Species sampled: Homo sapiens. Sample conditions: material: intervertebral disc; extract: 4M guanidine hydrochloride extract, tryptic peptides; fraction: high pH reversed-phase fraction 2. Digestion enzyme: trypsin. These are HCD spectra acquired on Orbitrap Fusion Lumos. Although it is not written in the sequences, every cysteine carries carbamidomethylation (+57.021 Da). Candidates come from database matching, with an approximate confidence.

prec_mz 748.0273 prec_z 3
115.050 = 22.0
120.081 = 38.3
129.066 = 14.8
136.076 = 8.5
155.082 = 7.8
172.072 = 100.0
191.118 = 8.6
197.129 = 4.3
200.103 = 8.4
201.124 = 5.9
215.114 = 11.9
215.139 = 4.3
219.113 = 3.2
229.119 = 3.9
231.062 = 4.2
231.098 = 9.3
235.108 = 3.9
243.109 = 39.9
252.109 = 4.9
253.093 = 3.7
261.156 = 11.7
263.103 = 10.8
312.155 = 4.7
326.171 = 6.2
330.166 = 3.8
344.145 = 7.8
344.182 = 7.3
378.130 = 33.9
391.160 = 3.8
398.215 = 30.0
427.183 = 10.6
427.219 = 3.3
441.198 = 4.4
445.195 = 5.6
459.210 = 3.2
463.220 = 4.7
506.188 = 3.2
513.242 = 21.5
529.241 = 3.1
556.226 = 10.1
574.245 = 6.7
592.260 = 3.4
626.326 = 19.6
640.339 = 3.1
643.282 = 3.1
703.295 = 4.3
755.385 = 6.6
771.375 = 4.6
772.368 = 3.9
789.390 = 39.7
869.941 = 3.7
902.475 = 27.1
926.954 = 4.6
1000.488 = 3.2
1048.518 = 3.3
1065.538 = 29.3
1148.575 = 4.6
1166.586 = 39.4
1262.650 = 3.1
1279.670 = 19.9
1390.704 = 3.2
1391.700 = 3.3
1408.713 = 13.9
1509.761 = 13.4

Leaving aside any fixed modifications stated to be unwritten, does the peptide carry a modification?
Yes, it has carbamylation on the N-terminus.

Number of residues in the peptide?
It contains 19 residues.

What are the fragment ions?
b1 at 115.050 | F immonium at 120.081 | GA internal at 129.066 | Y immonium at 136.076 | b2 at 172.072 | AF-CO internal at 191.118 | LT-H2O internal at 197.129 | DL-CO internal at 201.124 | a3 at 215.114 | LT internal at 215.139 | AF internal at 219.113 | DL internal at 229.119 | DD internal at 231.062 | TE internal at 231.098 | FD-CO internal at 235.108 | b3 at 243.109 | HN internal at 252.109 | DH internal at 253.093 | y2 at 261.156 | FD internal at 263.103 | DLT-H2O internal at 312.155 | LTE-H2O internal at 326.171 | DLT internal at 330.166 | DDL internal at 344.145 | LTE internal at 344.182 | FDD internal at 378.130 | GAFD internal at 391.160 | y3 at 398.215 | DDLT internal at 445.195 | DLTE internal at 459.210 | y4 at 513.242 | YLDH internal at 529.241 | y5 at 626.326 | y10^2 at 640.339 | y12^2 at 755.385 | y6-H2O at 771.375 | y6-NH3 at 772.368 | y6 at 789.390 | y7 at 902.475 | y15^2 at 926.954 | y16^2 at 1000.488 | y8-NH3 at 1048.518 | y8 at 1065.538 | y9-H2O at 1148.575 | y9 at 1166.586 | y10-NH3 at 1262.650 | y10 at 1279.670 | y11-H2O at 1390.704 | y11-H2O iso1 at 1391.700 | y11 at 1408.713 | y12 at 1509.761

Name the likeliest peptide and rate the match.
(+43.01)-AGAFDDLTELTYLYLDHNK
Confidence: fairly high

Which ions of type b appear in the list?
b1, b2 and b3.

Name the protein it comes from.
Chondroadherin (CHAD, O15335), residues 116 to 134.